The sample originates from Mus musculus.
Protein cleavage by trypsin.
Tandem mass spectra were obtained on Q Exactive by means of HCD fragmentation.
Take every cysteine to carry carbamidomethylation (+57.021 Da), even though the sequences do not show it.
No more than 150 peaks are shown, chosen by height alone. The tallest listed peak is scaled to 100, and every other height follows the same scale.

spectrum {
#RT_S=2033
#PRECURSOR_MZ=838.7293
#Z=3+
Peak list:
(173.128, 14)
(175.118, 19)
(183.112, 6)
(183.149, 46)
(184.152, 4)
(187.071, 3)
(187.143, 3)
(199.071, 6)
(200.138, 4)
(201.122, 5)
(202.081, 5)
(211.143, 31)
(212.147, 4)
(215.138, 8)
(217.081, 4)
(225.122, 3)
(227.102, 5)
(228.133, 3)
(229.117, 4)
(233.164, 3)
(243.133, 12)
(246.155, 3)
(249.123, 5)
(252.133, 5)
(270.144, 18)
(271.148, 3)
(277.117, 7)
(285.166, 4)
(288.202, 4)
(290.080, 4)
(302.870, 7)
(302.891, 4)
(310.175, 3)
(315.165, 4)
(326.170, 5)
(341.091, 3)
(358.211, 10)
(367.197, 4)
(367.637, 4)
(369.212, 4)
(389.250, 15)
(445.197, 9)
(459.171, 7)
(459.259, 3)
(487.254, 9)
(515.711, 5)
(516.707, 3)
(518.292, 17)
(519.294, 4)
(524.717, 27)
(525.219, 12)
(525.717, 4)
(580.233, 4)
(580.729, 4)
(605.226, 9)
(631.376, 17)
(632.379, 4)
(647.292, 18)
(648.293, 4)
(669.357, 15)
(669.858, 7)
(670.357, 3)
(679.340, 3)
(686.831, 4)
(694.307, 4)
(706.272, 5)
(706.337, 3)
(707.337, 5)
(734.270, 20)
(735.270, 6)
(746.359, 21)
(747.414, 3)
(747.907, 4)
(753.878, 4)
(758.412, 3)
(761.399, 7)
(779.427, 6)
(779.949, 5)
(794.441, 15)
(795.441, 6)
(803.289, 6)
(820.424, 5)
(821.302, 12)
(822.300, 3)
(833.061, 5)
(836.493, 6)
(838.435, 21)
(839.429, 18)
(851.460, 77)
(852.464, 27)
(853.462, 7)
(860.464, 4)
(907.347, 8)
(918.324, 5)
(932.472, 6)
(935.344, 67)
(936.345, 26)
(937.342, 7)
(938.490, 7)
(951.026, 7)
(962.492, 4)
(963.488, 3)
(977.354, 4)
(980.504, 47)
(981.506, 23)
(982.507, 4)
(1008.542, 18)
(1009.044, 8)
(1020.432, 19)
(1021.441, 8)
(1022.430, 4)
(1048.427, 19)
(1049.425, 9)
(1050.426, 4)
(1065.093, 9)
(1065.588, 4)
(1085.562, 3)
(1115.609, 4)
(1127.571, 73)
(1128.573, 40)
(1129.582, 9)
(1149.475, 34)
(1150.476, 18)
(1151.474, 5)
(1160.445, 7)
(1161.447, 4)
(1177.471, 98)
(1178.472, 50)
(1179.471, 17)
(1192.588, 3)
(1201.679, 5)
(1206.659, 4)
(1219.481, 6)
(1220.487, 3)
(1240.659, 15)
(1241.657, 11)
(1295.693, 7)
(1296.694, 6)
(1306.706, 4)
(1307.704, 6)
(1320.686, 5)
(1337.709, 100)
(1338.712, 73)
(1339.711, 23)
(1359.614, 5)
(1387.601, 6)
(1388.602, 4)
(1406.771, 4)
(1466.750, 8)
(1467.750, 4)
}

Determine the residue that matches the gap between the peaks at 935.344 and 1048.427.
The peaks are 113.083 apart, matching leucine or isoleucine (L/I) with residue mass 113.084.

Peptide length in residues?
Length: 20 residues.

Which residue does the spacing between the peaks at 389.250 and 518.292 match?
A difference of 129.042 is observed; it matches glutamate (E), residue mass 129.043.

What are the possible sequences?
RQCCESNLEPLFEGYIETLR
Confidence: high, 99%

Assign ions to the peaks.
y1 (175.118), int(PL-CO) (183.149), int(PL-CO) isotope (184.152), int(EG) (187.071), int(TL-CO) (187.143), int(ES-H2O) (199.071), int(NL-CO) (200.138), int(SN) (202.081), int(PL) (211.143), int(PL) isotope (212.147), int(TL) (215.138), int(ES) (217.081), int(LE-H2O) (225.122), int(EP) (227.102), int(NL) (228.133), int(LE) (243.133), int(FE-CO) (249.123), int(FE) (277.117), b2 (285.166), y2 (288.202), int(CE) (290.080), int(SNL) (315.165), int(PLF) (358.211), b5++ (367.637), y3 (389.250), b3 (445.197), b7-H2O++ (459.171), int(EPLF) (487.254), b8-H2O++ (515.711), y4 (518.292), y4 isotope (519.294), b8++ (524.717), b8++ isotope (525.219), b8++ 2nd isotope (525.717), b9-H2O++ (580.233), b9-NH3++ (580.729), b4 (605.226), y5 (631.376), y5 isotope (632.379), y11++ (669.357), y11++ isotope (669.858), y11++ 2nd isotope (670.357), b11++ (694.307), a5 (706.272), int(PLFEGY) (707.337), b5 (734.270), b5 isotope (735.270), y6 (794.441), y6 isotope (795.441), b6-H2O (803.289), b6 (821.302), b6 isotope (822.300), y7 (851.460), y7 isotope (852.464), y7 2nd isotope (853.462), a7 (907.347), b7-NH3 (918.324), b7 (935.344), b7 isotope (936.345), b7 2nd isotope (937.342), y8-H2O (962.492), y8-H2O isotope (963.488), y8 (980.504), y8 isotope (981.506), y8 2nd isotope (982.507), a8 (1020.432), a8 isotope (1021.441), b8 (1048.427), b8 isotope (1049.425), b8 2nd isotope (1050.426), y9 (1127.571), y9 isotope (1128.573), y9 2nd isotope (1129.582), a9 (1149.475), a9 isotope (1150.476), a9 2nd isotope (1151.474), b9-NH3 (1160.445), b9-NH3 isotope (1161.447), b9 (1177.471), b9 isotope (1178.472), b9 2nd isotope (1179.471), y10 (1240.659), y10 isotope (1241.657), y11-NH3 (1320.686), y11 (1337.709), y11 isotope (1338.712), y11 2nd isotope (1339.711), a11 (1359.614), b11 (1387.601), b11 isotope (1388.602), y12 (1466.750), y12 isotope (1467.750)

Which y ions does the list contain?
y1, y2, y3, y4, y5, y6, y7, y8, y9, y10, y11 and y12.

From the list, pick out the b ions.
b2, b3, b4, b5, b6, b7, b8, b9 and b11.